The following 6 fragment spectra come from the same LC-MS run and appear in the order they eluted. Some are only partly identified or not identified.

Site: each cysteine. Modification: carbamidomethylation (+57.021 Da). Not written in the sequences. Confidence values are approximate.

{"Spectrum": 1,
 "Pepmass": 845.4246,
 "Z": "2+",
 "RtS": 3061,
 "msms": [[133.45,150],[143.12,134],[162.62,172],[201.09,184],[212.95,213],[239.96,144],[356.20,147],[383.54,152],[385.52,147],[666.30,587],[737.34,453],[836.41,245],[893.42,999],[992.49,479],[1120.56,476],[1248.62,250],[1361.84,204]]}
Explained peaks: 666.30 = y5; 737.34 = y6 +A; 836.41 = y7 +V; 893.42 = y8 +G; 992.49 = y9 +V; 1120.56 = y11 +GA; 1248.62 = y12 +Q; 143.12 = a2; 201.09 = internal AE; 356.20 = internal QGAV
Assignment: GLAEAQGAVGVAPFCSR, 0.90
Share of listed intensity explained: 77%; Order not shown by the fragments: G1-A5, G7-A8, P13-R17

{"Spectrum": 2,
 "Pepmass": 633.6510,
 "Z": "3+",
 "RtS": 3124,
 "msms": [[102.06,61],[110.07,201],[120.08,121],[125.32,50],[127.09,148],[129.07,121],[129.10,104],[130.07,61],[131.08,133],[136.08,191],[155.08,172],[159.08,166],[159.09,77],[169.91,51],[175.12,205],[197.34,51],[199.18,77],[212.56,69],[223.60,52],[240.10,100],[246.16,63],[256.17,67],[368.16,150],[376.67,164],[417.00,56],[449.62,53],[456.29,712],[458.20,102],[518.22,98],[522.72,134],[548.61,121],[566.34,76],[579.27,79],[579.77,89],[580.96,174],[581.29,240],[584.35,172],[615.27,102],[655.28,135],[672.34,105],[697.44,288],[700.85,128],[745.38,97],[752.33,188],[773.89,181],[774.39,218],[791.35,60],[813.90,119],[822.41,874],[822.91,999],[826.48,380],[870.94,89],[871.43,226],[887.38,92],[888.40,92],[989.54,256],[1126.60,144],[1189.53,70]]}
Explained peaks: 175.12 = y1 +R; 246.16 = y2 +A; 456.29 = y4 +PL; 584.35 = y5 +Q; 697.44 = y6 +L; 826.48 = y7 +E; 989.54 = y8 +Y; 1126.60 = y9 +H; 745.38 = y12++ +FSE; 773.89 = y13++ +G; 822.41 = y14++ +P; 548.61 = y14+++; 870.94 = y15++ +P; 580.96 = y15+++; 159.08 = b2 +TG; 813.90 = y14-NH3++; 131.08 = a2; 127.09 = internal GP-CO; 155.08 = internal GP; 518.22 = internal PGFSE; 655.28 = internal PGFSEH; 102.06 = imm(E); 110.07 = imm(H); 120.08 = imm(F); 136.08 = imm(Y); 581.29 = y15+++ 13C; 774.39 = y13++ 13C; 822.91 = y14++ 13C
Assignment: TGPPGFSEHYELQPLAR, 0.99
Share of listed intensity explained: 70%; Order not shown by the fragments: T1-G2, F6-E8, P14-L15

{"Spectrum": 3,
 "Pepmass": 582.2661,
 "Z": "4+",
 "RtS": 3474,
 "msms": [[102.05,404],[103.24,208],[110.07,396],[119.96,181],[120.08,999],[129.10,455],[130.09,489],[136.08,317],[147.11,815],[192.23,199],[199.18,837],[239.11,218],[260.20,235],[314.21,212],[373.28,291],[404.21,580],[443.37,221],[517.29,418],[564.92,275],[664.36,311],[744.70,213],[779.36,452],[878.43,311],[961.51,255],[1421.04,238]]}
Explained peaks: -
Assignment: unknown

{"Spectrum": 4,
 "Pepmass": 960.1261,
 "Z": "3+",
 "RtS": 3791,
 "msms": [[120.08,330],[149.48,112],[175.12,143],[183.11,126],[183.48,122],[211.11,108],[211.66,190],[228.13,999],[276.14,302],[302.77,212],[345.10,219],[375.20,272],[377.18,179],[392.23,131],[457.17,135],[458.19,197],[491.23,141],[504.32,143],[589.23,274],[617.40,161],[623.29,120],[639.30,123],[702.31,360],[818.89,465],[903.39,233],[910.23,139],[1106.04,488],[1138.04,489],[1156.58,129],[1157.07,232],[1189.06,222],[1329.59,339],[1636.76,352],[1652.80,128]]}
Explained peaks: 175.12 = y1 +R; 903.39 = y7; 1329.59 = y11; 1636.76 = y14 +PPI; 818.89 = y14++; 1138.04 = y20++; 228.13 = b2 +IN; 375.20 = b3 +F; 1106.04 = y20-CH4SO++; 211.11 = b2-NH3; 276.14 = internal FQ; 377.18 = internal FQT; 491.23 = internal NFQT; 120.08 = imm(F)
Assignment: INFQTPGM(ox)LSHPPIPITDMAEHMER, 0.90
Share of listed intensity explained: 58%; Order not shown by the fragments: I1-N2, Q4-T5, P6-H11, P12-I14, P15-D18, M19-E24

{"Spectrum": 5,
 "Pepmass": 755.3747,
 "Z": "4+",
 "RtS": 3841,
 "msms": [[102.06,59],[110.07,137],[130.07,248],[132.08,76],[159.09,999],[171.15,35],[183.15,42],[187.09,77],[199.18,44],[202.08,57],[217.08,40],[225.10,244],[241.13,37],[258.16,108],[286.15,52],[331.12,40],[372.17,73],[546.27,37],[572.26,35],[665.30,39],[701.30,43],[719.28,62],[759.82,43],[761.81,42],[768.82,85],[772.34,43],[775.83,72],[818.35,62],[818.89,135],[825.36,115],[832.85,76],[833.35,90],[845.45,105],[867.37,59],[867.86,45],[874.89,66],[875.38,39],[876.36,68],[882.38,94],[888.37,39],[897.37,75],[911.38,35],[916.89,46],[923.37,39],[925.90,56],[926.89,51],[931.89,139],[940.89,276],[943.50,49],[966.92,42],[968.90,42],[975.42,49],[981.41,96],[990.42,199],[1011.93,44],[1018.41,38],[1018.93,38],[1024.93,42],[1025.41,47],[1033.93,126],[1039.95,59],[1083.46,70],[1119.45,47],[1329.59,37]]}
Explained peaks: 572.26 = y4; 701.30 = y5 +E; 772.34 = y6 +A; 1018.41 = y8 +DM; 1119.45 = y9 +T; 1329.59 = y11 +PI; 665.30 = y11++; 818.89 = y14++ +PPI; 546.27 = y14+++; 845.45 = b15++; 286.15 = y2-H2O; 102.06 = imm(E); 110.07 = imm(H)
Assignment: RINFQTPGMLSHPPIPITDMAEHMER, 0.90
Share of listed intensity explained: 14%; Order not shown by the fragments: R1-H12, P13-I15, P16-I17, D19-M20, H23-R26

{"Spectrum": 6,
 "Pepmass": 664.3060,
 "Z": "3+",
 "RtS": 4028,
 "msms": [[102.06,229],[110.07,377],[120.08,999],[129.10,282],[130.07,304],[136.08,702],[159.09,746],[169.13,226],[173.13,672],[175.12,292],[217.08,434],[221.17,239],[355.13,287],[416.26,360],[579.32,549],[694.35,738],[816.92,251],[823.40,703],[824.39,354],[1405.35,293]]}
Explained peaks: 175.12 = y1 +R; 416.26 = y4 +VAA; 579.32 = y5 +Y; 694.35 = y6 +D; 823.40 = y7 +E; 217.08 = b2 +TD; 102.06 = imm(E); 136.08 = imm(Y); 159.09 = imm(W)
Assignment: TDTLTEYASWEDYVAAR, 0.90
Share of listed intensity explained: 53%; Order not shown by the fragments: T1-D2, T3-W10, V14-A16

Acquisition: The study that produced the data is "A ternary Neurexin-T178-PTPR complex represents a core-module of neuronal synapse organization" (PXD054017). Species in the dataset: Mus musculus and Rattus norvegicus. Sample conditions: genotype: T178B knockdown (shRNA); treatment: affinity purification with anti-PTPRS; method: Q Exactive HF-X, HCD top25. Enzyme: trypsin.